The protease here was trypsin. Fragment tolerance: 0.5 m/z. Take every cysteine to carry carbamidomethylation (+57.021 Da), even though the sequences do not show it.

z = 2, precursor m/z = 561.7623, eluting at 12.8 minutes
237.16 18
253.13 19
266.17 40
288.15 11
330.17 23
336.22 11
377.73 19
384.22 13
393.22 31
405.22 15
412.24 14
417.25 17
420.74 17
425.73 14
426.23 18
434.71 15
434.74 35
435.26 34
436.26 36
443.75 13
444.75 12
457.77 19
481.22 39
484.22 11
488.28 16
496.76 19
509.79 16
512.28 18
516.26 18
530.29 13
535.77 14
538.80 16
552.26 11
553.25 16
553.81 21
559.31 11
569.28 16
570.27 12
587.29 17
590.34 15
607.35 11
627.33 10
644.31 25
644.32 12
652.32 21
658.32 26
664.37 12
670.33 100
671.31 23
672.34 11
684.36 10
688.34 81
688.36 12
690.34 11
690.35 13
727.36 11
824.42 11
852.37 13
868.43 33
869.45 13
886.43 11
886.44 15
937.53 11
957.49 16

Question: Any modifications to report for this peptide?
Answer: No, nothing to report.

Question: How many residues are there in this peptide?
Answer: A total of 10 residues.

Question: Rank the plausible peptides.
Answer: QHYSATPTAF
Estimated confidence: 0.99
Alternatives: none found

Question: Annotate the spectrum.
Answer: y2+ = 237.16 | b2+ = 266.17 | b7++ = 393.22 | b3-NH3+ = 412.24 | y4-H2O+ = 417.25 | y4+ = 435.26 | a4+ = 488.28 | b4+ = 516.26 | b5-H2O+ = 569.28 | b5+ = 587.29 | y6+ = 607.35 | b6-H2O+ = 670.33 | b6+ = 688.34 | b8-H2O+ = 868.43 | b8+ = 886.44 | b9+ = 957.49

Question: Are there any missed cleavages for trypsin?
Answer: There are none.